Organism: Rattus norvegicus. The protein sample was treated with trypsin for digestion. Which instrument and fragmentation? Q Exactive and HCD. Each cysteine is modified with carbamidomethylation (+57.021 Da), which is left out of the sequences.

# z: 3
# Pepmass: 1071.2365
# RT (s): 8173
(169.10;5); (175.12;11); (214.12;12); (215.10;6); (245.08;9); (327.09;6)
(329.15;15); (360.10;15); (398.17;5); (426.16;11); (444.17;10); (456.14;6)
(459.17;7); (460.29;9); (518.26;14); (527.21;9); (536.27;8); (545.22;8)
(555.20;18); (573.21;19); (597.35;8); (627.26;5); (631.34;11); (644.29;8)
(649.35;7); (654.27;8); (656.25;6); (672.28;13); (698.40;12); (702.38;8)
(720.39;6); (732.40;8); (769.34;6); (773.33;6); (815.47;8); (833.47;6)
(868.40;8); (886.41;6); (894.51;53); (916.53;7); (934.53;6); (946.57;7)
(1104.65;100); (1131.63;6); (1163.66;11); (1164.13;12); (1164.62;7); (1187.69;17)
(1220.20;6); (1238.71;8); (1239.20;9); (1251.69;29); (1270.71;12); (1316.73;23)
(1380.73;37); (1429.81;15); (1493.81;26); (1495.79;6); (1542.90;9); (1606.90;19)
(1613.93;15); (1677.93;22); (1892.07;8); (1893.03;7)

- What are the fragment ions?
  175.12 y1, 460.29 y4, 597.35 y5, 698.40 y6, 894.51 y8, 1104.65 y10, 1251.69 y11, 1380.73 y12, 1493.81 y13, 1606.90 y14, 1677.93 y15, 1892.07 y17, 1270.71 y23++, 214.12 b3, 329.15 b4, 444.17 b5, 573.21 b6, 672.28 b7, 773.33 b8, 886.41 b9, 1187.69 y11-CH4SO, 1316.73 y12-CH4SO, 1429.81 y13-CH4SO, 1542.90 y14-CH4SO, 1613.93 y15-CH4SO, 1238.71 y23-CH4SO++, 426.16 b5-H2O, 555.20 b6-H2O, 654.27 b7-H2O, 868.40 b9-H2O, 545.22 a6, 644.29 a7, 215.10 internal-VD, 245.08 internal-DE, 360.10 internal-DDE

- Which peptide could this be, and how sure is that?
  {"GGVDDEVTLSAYITIALLEM[+15.9949]PLPVTHSVVR": "99%"}

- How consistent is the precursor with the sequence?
  The theoretical value, m/z 1071.2355, yields a relative error of +1.0 ppm.

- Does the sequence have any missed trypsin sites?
  The peptide contains none.